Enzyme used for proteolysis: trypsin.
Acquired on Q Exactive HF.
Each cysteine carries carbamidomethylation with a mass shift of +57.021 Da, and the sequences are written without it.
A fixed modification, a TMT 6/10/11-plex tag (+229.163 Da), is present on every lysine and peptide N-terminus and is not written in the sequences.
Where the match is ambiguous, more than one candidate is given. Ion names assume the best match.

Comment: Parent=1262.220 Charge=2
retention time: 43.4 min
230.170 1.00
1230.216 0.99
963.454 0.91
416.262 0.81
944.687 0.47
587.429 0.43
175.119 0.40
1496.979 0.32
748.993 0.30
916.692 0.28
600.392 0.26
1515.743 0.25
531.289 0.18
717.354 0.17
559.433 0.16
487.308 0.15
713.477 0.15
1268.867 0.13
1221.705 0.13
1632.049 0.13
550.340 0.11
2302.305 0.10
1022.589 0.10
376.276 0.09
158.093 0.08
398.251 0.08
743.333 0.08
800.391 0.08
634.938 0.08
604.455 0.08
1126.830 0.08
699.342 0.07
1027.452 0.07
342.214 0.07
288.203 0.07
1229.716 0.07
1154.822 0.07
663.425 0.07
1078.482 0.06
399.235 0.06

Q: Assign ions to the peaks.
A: y1 +R 175.119; y2 +L 288.203; y3 +Q 416.262; y4 +D 531.289; y6 +GE 717.354; y8 +YM[Oxidation] 1027.452; b1 +K 587.429; b2 +K 944.687; b4 +PL 1154.822; b5 +N 1268.867; b7 +ID 1496.979; b7++ 748.993; y1-NH3 158.093; y3-H2O 398.251; y3-NH3 399.235; y6-H2O 699.342; y7-CH4SO 800.391; y8-CH4SO 963.454; y9-CH4SO 1078.482; y13-CH4SO 1515.743; a1 559.433; a2 916.692; a4 1126.830; p-CH4SO++ 1230.216; intact tag 230.170

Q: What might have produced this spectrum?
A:
  KKPLNIDYM[Oxidation]GEDQLR - very strong

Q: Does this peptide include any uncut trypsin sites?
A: 1 found, after K1.

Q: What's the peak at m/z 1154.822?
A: The signal at m/z 1154.822 corresponds to b4, namely the first 4 residues (KKPL), charge 1+.